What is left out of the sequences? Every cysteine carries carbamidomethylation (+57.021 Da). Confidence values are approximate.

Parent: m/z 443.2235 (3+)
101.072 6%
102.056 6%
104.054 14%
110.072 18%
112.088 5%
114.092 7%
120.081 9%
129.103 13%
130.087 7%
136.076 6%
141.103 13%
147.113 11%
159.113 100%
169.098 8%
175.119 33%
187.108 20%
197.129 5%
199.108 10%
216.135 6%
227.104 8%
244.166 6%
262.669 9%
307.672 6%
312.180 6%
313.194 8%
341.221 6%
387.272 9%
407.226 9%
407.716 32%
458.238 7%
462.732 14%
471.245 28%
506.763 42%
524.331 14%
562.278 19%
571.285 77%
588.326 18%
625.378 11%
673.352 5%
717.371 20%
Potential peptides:
1. SVEAPTERPGER (confidence 99%)
Theoretical neutral mass: 1326.6528 Da
Precursor error: -3.1 ppm
Explained intensity: 58%
Bond coverage: 6 of 11
Taxon: Homo sapiens
Assignments:
m/z 102.06: imm(E)
m/z 112.09: imm(R-NH3)
m/z 159.11: a2
m/z 169.10: b2-H2O
m/z 175.12: y1
m/z 187.11: b2
m/z 199.11: PT internal
m/z 307.67: y5^2+
m/z 458.24: y4
m/z 462.73: y8-NH3^2+
m/z 471.25: y8^2+
m/z 506.76: y9^2+
m/z 562.28: y10-H2O^2+
m/z 571.29: y10^2+

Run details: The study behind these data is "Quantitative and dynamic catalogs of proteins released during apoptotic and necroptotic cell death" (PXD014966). The sample analysed here came from Homo sapiens. Recorded for this sample: time: 1 h; method: label-free. The peptides come from proteins digested with trypsin. Fragmented by HCD.